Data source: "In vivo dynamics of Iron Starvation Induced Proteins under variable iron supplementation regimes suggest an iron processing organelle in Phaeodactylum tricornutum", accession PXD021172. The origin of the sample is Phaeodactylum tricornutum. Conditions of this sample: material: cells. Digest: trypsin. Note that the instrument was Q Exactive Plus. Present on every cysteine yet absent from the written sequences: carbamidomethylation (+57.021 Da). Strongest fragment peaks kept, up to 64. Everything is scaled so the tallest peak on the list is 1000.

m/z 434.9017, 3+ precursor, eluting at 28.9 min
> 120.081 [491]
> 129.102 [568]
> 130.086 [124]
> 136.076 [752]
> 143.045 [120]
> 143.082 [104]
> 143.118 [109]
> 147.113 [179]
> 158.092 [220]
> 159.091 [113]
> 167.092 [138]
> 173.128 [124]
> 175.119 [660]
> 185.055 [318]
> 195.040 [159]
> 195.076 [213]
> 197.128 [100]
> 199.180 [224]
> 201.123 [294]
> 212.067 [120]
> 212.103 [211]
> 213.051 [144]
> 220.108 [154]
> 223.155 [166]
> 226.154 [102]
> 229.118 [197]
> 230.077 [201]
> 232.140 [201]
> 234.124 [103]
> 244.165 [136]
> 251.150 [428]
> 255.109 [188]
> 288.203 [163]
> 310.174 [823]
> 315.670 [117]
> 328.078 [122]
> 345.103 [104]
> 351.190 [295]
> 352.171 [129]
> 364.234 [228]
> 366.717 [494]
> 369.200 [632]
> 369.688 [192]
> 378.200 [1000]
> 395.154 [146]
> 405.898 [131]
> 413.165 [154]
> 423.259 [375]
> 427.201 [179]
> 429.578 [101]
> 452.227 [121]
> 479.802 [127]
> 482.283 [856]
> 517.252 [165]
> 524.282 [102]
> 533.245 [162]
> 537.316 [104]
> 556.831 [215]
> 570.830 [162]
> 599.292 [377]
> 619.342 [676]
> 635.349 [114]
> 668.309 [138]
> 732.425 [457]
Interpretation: LASATSAVVGDSPK
Est. probability: 60%
Also possible: other (prob. 40%)
Peak annotations:
> 120.081 [491] (?)
> 129.102 [568] (y1-H2O+)
> 130.086 [124] (y1-NH3+)
> 136.076 [752] (?)
> 143.045 [120] (?)
> 143.082 [104] (?)
> 143.118 [109] (?)
> 147.113 [179] (y1+)
> 158.092 [220] (?)
> 159.091 [113] (?)
> 167.092 [138] (?)
> 173.128 [124] (?)
> 175.119 [660] (?)
> 185.055 [318] (?)
> 195.040 [159] (?)
> 195.076 [213] (?)
> 197.128 [100] (?)
> 199.180 [224] (?)
> 201.123 [294] (?)
> 212.067 [120] (?)
> 212.103 [211] (?)
> 213.051 [144] (?)
> 220.108 [154] (?)
> 223.155 [166] (?)
> 226.154 [102] (y2-H2O+)
> 229.118 [197] (?)
> 230.077 [201] (?)
> 232.140 [201] (?)
> 234.124 [103] (?)
> 244.165 [136] (y2+)
> 251.150 [428] (?)
> 255.109 [188] (?)
> 288.203 [163] (?)
> 310.174 [823] (?)
> 315.670 [117] (?)
> 328.078 [122] (?)
> 345.103 [104] (?)
> 351.190 [295] (y7++)
> 352.171 [129] (?)
> 364.234 [228] (?)
> 366.717 [494] (?)
> 369.200 [632] (?)
> 369.688 [192] (?)
> 378.200 [1000] (y8-NH3++)
> 395.154 [146] (?)
> 405.898 [131] (?)
> 413.165 [154] (?)
> 423.259 [375] (?)
> 427.201 [179] (?)
> 429.578 [101] (?)
> 452.227 [121] (?)
> 479.802 [127] (?)
> 482.283 [856] (?)
> 517.252 [165] (?)
> 524.282 [102] (?)
> 533.245 [162] (?)
> 537.316 [104] (?)
> 556.831 [215] (?)
> 570.830 [162] (?)
> 599.292 [377] (?)
> 619.342 [676] (?)
> 635.349 [114] (?)
> 668.309 [138] (?)
> 732.425 [457] (?)